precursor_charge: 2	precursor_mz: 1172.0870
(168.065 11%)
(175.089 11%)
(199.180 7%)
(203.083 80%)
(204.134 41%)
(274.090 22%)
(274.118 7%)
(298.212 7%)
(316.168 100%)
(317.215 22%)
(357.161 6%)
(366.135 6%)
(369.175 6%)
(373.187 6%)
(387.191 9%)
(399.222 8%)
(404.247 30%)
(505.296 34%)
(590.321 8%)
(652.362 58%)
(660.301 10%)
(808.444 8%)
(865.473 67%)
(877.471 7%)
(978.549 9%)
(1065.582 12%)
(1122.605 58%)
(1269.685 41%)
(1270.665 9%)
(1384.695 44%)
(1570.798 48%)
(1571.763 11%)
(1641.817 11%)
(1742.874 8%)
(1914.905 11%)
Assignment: MAILGDTAWDFGSLGGVFTSIGK 0.35 or MAILGDTAWDFGSLGGVFTSLGK 0.30 or MAILGDTAWDFGSIGGVFTSIGK 0.30
Leucine and isoleucine cannot be told apart here.
What each peak is for the first candidate:
y2	204.134
y3	317.215
y4	404.247
y5	505.296
y6	652.362
y8	808.444
y9	865.473
y10	978.549
y11	1065.582
y12	1122.605
y13	1269.685
y14	1384.695
y15	1570.798
y16	1641.817
y17	1742.874
y19	1914.905
b2	203.083
b3	316.168
a2	175.089
int AIL	298.212
int ILGD	399.222

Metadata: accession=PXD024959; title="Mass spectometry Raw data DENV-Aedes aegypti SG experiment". The study covers Aedes aegypti and Dengue virus. The study looks for Aedes aegypti salivary gland proteins that bind dengue virus particles. Sucrose-purified DENV2 virions were incubated with or without salivary gland extract, re-purified on a sucrose gradient and analysed by LC-MS/MS in three biological replicates. Candidate binders were then tested by RNAi in cells and mosquitoes. The digestion used trypsin.